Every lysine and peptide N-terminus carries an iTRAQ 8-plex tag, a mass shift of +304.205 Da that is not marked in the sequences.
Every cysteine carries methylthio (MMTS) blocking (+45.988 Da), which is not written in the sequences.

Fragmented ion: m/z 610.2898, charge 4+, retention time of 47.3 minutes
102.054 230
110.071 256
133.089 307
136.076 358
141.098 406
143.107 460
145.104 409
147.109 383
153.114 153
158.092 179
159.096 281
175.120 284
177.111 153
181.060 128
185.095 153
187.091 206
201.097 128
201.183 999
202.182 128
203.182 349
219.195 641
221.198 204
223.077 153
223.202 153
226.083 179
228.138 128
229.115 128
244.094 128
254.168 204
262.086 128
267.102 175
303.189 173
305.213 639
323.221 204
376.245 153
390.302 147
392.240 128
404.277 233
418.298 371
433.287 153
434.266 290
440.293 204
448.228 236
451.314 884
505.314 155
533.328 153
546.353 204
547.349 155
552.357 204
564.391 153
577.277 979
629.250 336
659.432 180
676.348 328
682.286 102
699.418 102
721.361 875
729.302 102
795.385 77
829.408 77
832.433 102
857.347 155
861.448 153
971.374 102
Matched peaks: 175.120 y1 +R, 448.228 y3 +SW, 577.277 y4 +E, 676.348 y5 +V, 434.266 b1 +E, 721.361 b4 +ATD, 158.092 y1-NH3, 305.213 whole tag
Best candidate: EATDPRPCEVENAVESWR
ID confidence: 0.90
Elemental formula: C95[13C]7H160N29[15N]O35S2 | Precursor mass error: -0.3 ppm | Intensity explained: 23% | Cleavages seen: 6 of 17 | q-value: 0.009 | Stretches of unproven order: A2-D4, P5-A13, S16-W17

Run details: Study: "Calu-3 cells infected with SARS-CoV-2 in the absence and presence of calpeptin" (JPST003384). Source species: Homo sapiens. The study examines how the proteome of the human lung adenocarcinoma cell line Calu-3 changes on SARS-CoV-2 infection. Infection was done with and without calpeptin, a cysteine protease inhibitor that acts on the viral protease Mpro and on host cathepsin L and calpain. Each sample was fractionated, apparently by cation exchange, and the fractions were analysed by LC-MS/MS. Experimental condition: strain: Calu-3; material: cells. Protease: trypsin. Instrument: TripleTOF 5600.